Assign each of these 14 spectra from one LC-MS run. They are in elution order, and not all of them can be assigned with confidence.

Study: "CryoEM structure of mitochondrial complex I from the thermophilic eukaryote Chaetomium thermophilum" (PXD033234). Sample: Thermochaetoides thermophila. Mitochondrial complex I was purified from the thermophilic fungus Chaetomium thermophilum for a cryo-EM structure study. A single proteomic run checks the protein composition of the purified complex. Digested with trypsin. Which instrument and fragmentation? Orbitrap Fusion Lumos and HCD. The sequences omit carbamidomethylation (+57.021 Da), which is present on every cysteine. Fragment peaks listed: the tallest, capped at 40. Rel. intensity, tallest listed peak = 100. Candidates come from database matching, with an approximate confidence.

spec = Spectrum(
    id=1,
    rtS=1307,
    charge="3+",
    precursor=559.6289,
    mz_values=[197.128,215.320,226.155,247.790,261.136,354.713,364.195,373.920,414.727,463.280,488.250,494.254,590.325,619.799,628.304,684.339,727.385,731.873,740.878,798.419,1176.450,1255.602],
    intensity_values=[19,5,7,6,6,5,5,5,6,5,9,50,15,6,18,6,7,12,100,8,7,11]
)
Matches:
* PVPKEEQAAHTVSQR [highly likely]
Fragment ions:
197.128	b2
226.155	int. PK
364.195	y6^2+
494.254	y13^3+
590.325	y5
628.304	y11^2+
727.385	y6
731.873	y13-18^2+
740.878	y13^2+
798.419	y7
1255.602	y11

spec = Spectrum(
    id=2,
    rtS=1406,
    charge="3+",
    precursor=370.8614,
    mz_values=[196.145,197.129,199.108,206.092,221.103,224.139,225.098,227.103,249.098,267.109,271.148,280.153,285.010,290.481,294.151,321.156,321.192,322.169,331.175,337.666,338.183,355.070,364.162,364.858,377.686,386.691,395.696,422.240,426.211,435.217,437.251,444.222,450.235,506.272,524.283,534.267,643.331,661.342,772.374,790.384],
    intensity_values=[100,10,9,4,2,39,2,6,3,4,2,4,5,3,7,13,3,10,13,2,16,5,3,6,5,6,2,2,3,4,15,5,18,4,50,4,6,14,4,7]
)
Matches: no confident match

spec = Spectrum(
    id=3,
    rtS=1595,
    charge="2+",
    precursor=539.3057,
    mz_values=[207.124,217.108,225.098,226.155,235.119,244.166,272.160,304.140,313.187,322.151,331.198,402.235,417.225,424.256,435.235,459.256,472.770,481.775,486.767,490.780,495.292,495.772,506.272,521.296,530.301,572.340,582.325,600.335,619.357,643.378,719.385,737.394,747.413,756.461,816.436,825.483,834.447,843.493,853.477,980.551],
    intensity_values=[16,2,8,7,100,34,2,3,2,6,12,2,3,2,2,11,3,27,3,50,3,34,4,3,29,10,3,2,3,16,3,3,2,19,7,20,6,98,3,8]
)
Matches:
* PHSIALGASPK [almost certain]
Fragment ions:
207.124	a2
217.108	b2-18
225.098	int. HS
226.155	y2-18
235.119	b2
244.166	y2
272.160	int. SIA
304.140	b3-18
313.187	y3-18
322.151	b3
331.198	y3
402.235	y4
417.225	b4-18
435.235	b4
459.256	y5
481.775	y10-18^2+
490.780	y10^2+
506.272	b5
530.301	parent-18^2+
572.340	y6
619.357	b6
643.378	y7
747.413	b8
756.461	y8
816.436	b9-18
825.483	y9-18
834.447	b9
843.493	y9
980.551	y10

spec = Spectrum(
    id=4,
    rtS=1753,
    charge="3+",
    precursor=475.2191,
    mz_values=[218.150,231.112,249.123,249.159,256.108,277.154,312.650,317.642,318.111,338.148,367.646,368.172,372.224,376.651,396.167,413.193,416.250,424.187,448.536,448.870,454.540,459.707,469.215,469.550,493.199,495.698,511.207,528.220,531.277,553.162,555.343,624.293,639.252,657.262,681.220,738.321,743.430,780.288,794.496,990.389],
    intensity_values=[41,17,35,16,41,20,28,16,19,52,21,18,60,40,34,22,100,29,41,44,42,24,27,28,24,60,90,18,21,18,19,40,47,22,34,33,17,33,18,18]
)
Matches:
* EFHDQVIDPTAK, carrying an aluminium ion in place of three protons (+23.958 Da) at an undetermined site [highly likely]
Fragment ions:
218.150	y2
249.123	a2
396.167	b3-18
416.250	y4
469.215	parent-18^3+
469.550	parent-18^3+ isotope
495.698	b8-18^2+
531.277	y5
553.162	b4
681.220	b5
743.430	y7
780.288	b6
990.389	b8-18

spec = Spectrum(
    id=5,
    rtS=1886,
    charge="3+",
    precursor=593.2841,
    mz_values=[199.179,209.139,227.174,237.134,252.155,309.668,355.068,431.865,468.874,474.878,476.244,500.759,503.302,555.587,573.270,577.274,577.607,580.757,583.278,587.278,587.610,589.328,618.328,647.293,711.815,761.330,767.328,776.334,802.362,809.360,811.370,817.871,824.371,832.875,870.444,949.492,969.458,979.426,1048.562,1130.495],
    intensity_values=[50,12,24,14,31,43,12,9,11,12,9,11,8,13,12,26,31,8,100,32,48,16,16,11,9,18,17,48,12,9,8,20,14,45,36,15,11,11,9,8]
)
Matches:
* ILEESPAPGLDDATRR with a calcium ion in place of two protons (+37.947 Da); the site is not settled [about even]
Fragment ions:
199.179	a2
227.174	b2
252.155	y4^2+
309.668	y5^2+
474.878	y13^3+
503.302	y4
555.587	y15^3+
587.278	parent-18^3+
587.610	parent-17^3+
618.328	y5
647.293	y12^2+
711.815	y13^2+
767.328	y14-18^2+
776.334	y14^2+
802.362	b15^2+
824.371	y15-17^2+
832.875	y15^2+

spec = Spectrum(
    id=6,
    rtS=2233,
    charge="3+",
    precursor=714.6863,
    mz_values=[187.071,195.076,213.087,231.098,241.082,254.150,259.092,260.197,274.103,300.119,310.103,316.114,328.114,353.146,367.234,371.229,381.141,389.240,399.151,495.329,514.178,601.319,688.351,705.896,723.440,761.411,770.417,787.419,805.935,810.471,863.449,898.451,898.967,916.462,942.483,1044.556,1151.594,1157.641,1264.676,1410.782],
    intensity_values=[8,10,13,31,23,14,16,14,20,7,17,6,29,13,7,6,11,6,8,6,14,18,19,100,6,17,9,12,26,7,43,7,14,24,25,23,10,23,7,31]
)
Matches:
* EESADAEPGVLKEVSPDELK [almost certain]
Fragment ions:
187.071	int. AD
213.087	int. PD
231.098	a2
241.082	b2-18
254.150	int. PGV
259.092	b2
260.197	y2
274.103	int. SAD
300.119	int. SPD
316.114	int. DAE
328.114	b3-18
367.234	int. PGVL
371.229	y3-18
389.240	y3
399.151	b4-18
495.329	int. PGVLK
514.178	b5-18
601.319	y5
688.351	y6
705.896	y13^2+
761.411	y14-18^2+
770.417	y14^2+
787.419	y7
805.935	y15^2+
863.449	y16^2+
898.451	y8-18
898.967	y17^2+
916.462	y8
942.483	y18^2+
1044.556	y9
1157.641	y10
1410.782	y13

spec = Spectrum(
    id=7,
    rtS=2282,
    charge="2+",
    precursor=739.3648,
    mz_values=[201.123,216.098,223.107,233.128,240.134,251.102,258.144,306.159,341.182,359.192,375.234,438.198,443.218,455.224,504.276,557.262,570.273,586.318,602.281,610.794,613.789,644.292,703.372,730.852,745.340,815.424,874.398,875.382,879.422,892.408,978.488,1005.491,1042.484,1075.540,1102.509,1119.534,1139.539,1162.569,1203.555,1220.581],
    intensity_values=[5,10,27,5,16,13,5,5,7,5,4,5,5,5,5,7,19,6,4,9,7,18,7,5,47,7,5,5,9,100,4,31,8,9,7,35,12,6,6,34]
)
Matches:
* ASVTNLFTSNHMR [almost certain]
Fragment ions:
201.123	int. VT
216.098	int. TN
240.134	b3-18
258.144	b3
306.159	y2
341.182	b4-18
359.192	b4
438.198	y7-17^2+
443.218	y3
455.224	b5-18
557.262	y4
586.318	b6
602.281	y10-17^2+
610.794	y10^2+
644.292	y5
730.852	parent-17^2+
745.340	y6
874.398	y7-18
875.382	y7-17
892.408	y7
1005.491	y8
1102.509	y9-17
1119.534	y9
1203.555	y10-17
1220.581	y10

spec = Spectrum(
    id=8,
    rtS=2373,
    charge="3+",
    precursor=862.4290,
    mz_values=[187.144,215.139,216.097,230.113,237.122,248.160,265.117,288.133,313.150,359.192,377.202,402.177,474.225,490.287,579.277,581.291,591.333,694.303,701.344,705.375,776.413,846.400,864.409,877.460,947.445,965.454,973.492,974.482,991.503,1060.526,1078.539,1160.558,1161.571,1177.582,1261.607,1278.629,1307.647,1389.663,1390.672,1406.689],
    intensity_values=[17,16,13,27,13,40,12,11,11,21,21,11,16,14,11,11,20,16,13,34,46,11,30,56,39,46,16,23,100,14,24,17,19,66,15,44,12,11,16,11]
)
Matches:
* YTDKAN(deam)GLTLTQTWNTANTLETK [almost certain]
Fragment ions:
187.144	int. LT-28
215.139	int. LT
216.097	int. NT
230.113	int. TQ
237.122	a2
248.160	y2
265.117	b2
288.133	int. TW
359.192	y3-18
377.202	y3
402.177	int. TWN
474.225	b9-18^2+
490.287	y4
579.277	b5
581.291	b11-18^2+
591.333	y5
694.303	b6
705.375	y6
776.413	y7
846.400	b8-18
864.409	b8
877.460	y8
947.445	b9-18
965.454	b9
973.492	y9-18
974.482	y9-17
991.503	y9
1060.526	b10-18
1078.539	b10
1160.558	y10-17
1161.571	b11-18
1177.582	y10
1261.607	y11-17
1278.629	y11
1307.647	b12
1389.663	y12-17
1390.672	b13-18
1406.689	y12

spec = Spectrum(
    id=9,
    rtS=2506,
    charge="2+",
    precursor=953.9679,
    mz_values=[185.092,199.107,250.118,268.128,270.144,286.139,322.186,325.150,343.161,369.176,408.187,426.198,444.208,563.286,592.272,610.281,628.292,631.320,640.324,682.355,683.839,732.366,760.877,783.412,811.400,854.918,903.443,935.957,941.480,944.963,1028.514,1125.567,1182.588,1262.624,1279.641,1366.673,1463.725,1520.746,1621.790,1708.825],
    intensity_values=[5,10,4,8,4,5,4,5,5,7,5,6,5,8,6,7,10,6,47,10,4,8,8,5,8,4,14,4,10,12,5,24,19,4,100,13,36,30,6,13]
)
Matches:
* TPSTGPSPGPSGTFNSLFR [almost certain]
Fragment ions:
185.092	int. PS
199.107	b2
268.128	b3-18
286.139	b3
322.186	y2
343.161	int. PSTG
369.176	b4-18
426.198	b5-18
444.208	b5
563.286	y10^2+
610.281	b7-18
628.292	b7
631.320	y12-18^2+
640.324	y12^2+
683.839	y13^2+
732.366	y14^2+
760.877	y15^2+
783.412	y6
811.400	y16^2+
854.918	y17^2+
903.443	y18^2+
941.480	y8
944.963	parent-18^2+
1028.514	y9
1125.567	y10
1182.588	y11
1262.624	y12-17
1279.641	y12
1366.673	y13
1463.725	y14
1520.746	y15
1621.790	y16
1708.825	y17

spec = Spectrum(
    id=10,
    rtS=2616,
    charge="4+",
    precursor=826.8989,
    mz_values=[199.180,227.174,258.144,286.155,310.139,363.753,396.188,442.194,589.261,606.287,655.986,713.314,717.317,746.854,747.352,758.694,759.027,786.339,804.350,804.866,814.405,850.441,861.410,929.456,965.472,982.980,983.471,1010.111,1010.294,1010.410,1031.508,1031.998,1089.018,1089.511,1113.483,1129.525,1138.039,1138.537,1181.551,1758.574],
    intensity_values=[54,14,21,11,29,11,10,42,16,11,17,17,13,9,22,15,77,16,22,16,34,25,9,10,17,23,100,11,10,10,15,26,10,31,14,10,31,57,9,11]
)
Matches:
* LIPTGADFQSPPDPFIDEGARDN(deam)AANYGVQK [highly likely]
Fragment ions:
199.180	a2
227.174	b2
258.144	y2-17
310.139	int. PPD
442.194	int. PTGAD
589.261	int. PTGADF
655.986	y18^3+
747.352	y14^2+
759.027	y21^3+
804.866	y15^2+
850.441	y8
861.410	y16^2+
965.472	y9
983.471	y18^2+
1089.511	y20^2+
1129.525	y21-17^2+
1138.039	y21^2+
1138.537	y21^2+ isotope
1181.551	y22^2+

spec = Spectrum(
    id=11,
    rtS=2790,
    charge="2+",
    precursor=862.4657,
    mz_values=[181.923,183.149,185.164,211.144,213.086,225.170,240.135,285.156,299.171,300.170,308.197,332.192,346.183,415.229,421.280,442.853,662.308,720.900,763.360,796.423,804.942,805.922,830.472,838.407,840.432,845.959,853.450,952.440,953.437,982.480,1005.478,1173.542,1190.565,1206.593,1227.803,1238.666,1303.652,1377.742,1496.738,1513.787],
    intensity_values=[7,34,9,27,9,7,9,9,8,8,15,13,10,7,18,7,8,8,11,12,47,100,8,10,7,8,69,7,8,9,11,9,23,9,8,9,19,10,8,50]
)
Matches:
* LPPILNALETTNN(deam)GQK [highly likely]
* LPPILNALETTN(deam)NGQK [less likely]
Fragment ions (first sequence):
183.149	a2
211.144	b2
299.171	int. LNA
308.197	b3
332.192	y3
421.280	b4
662.308	y6
763.360	y7
805.922	y15^2+
853.450	parent-18^2+
1005.478	y9
1173.542	y11-17
1190.565	y11
1303.652	y12
1513.787	y14

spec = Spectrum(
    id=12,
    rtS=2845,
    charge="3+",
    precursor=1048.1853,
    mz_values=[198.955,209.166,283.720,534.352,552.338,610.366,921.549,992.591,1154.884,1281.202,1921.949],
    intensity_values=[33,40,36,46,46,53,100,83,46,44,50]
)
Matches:
* RIETPFELSSEDEDMDVGVAPTLPIQPR picked at isotope +1 [about even]
Fragment ions:
610.366	y5
921.549	y8
992.591	y9

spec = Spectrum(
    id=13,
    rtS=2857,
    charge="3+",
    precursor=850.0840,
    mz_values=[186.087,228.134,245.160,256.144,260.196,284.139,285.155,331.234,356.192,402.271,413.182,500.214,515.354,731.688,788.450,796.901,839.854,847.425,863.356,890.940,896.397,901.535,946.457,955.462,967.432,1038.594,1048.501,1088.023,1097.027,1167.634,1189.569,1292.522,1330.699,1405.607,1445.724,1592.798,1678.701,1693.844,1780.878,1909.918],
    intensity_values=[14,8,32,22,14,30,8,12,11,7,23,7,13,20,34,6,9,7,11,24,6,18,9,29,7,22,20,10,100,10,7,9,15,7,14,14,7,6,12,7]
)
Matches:
* AVGQPWESTFDYEHLGTDLAALK [almost certain]
Fragment ions:
186.087	int. GQ
228.134	b3
256.144	int. PW-28
260.196	y2
284.139	int. PW
285.155	int. VGQ
331.234	y3
356.192	b4
402.271	y4
413.182	int. PWE
500.214	int. PWES
515.354	y5
788.450	y8
796.901	y14^2+
847.425	y15^2+
890.940	y16^2+
901.535	y9
946.457	y17-18^2+
955.462	y17^2+
1038.594	y10
1048.501	y18^2+
1088.023	y19-18^2+
1097.027	y19^2+
1167.634	y11
1189.569	y21^2+
1330.699	y12
1445.724	y13
1592.798	y14
1693.844	y15
1780.878	y16
1909.918	y17

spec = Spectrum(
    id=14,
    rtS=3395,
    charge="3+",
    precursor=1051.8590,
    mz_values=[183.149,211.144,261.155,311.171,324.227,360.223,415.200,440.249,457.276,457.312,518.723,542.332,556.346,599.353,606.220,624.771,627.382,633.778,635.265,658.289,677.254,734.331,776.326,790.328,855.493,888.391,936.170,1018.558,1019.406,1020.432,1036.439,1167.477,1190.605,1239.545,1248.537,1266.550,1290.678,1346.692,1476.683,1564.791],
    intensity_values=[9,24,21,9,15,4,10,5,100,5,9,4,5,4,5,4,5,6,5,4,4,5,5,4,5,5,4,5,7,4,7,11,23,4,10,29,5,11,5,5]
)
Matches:
* QYSPM(ox)AVNEMVPLIFAGVN(deam)GYLDAVPVNK [highly likely]
Fragment ions:
183.149	int. PL-28
211.144	int. PL
261.155	y2
311.171	int. PVN
324.227	int. PLI
360.223	y3
415.200	int. PM(ox)AV
440.249	y4-17
457.276	y4
542.332	int. PLIFA
556.346	y5
599.353	int. PLIFAG
606.220	b5-17
627.382	y6
658.289	int. PM(ox)AVNE
677.254	b6-17
776.326	b7-17
855.493	y8
1018.558	y9
1019.406	b9-17
1036.439	b9
1167.477	b10
1190.605	y11
1248.537	b11-18
1266.550	b11
1346.692	y13
1476.683	b13
1564.791	y15